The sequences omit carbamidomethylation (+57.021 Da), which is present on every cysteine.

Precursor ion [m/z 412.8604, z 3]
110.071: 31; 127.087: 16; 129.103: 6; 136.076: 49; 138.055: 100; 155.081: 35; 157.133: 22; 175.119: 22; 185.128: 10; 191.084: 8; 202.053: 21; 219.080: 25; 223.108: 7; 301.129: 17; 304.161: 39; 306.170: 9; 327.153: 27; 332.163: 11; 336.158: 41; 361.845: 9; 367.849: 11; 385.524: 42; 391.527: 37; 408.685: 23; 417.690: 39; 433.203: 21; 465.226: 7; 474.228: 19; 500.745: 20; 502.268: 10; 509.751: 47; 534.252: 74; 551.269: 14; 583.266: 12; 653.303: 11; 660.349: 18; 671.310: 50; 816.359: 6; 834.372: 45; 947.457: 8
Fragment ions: y1 +R 175.119 | y2 +E 304.161 | y3 +E 433.203 | y4 +T 534.252 | y5 +H 671.310 | y5 2+ 336.158 | y6 +Y 834.372 | y6 2+ 417.690 | y7 +L 947.457 | y7 2+ 474.228 | y8 2+ +A 509.751 | y9 2+ +M[Oxidation] 583.266 | b2 +AM[Oxidation] 219.080 | y5-H2O 653.303 | y5-H2O 2+ 327.153 | y6-H2O 816.359 | y6-H2O 2+ 408.685 | y7-H2O 2+ 465.226 | y8-H2O 2+ 500.745 | y9-CH4SO 2+ 551.269 | b2-CH4SO 155.081 | b5-CH4SO 502.268 | a2 191.084 | precursor-CH4SO 3+ 391.527 | internal AL-CO 157.133 | internal AL 185.128 | internal YH 301.129 | internal M[Oxidation]AL 332.163 | immonium H 110.071 | immonium Y 136.076
Sequence: AM[Oxidation]ALYHTEER
Confidence: confident
Lower-ranked matches: -
PTMs: oxidation on M2; Molecular formula: C52H81N15O18S; Calculated monoisotopic mass: 1235.5605 Da; Mass error: -0.9 ppm; Intensity explained: 76%; Source protein: Inorganic pyrophosphatase 2, mitochondrial (PPA2, Q9H2U2); Position in protein: 31-40; Organism: Homo sapiens

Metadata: Organism: Homo sapiens. The proteins were cleaved with trypsin. Fragmentation type: HCD.